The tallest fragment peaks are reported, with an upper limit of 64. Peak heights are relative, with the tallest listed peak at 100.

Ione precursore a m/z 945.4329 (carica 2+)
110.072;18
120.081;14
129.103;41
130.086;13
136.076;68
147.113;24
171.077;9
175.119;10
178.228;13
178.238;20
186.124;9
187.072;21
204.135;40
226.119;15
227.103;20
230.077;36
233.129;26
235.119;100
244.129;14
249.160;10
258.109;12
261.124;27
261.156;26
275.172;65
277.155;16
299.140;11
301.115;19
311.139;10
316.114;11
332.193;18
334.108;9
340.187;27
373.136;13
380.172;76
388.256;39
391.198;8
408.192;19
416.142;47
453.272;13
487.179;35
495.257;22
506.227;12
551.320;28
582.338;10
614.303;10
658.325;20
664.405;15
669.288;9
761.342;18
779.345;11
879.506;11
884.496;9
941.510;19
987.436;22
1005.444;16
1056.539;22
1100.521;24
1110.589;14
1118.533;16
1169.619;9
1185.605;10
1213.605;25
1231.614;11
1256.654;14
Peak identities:
  129.103 y1-H2O
  130.086 y1-NH3
  136.076 Imm-Y
  147.113 y1
  186.124 y2-H2O
  204.135 y2
  230.077 b2
  258.109 internal-ADA
  275.172 y3
  301.115 b3
  316.114 internal-EAD
  334.108 internal-DAM[Oxidation]
  388.256 y4
  391.198 internal-GGYL
  416.142 b4
  487.179 b5
  551.320 y5
  664.405 y6
  884.496 y8
  941.510 y9
  1056.539 y10
  1169.619 y11
  1256.654 y12
ID: [Carbamyl]-GEADAM[Oxidation]SLDGGYLYIAGK
Confidence: very likely, 90%
Other possibilities: none found
Theoretical neutral mass: 1888.8513 Da | Precursor mass error: -0.0 ppm | Share of listed intensity explained: 42% | Bond coverage: 15 of 17 | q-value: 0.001 | Source protein: Serotransferrin (TF, Q29443) | Residues whose order the peaks leave open: G1-E2, G11-Y12

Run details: Source organism: Homo sapiens. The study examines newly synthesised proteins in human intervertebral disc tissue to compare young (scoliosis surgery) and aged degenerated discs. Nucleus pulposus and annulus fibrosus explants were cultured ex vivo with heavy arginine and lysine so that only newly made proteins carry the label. Experimental condition: material: nucleus pulposus; clinical group: adolescent idiopathic scoliosis (young, non-degenerated); treatment: ex vivo explant culture with heavy arginine and lysine in hypoxia (1% oxygen); time: 7 days; medium: arginine- and lysine-free alpha-MEM with 10% dialysed FBS, Arg6 and Lys4. The digest was prepared with trypsin. Instrument and fragmentation method: Orbitrap Fusion Lumos, HCD.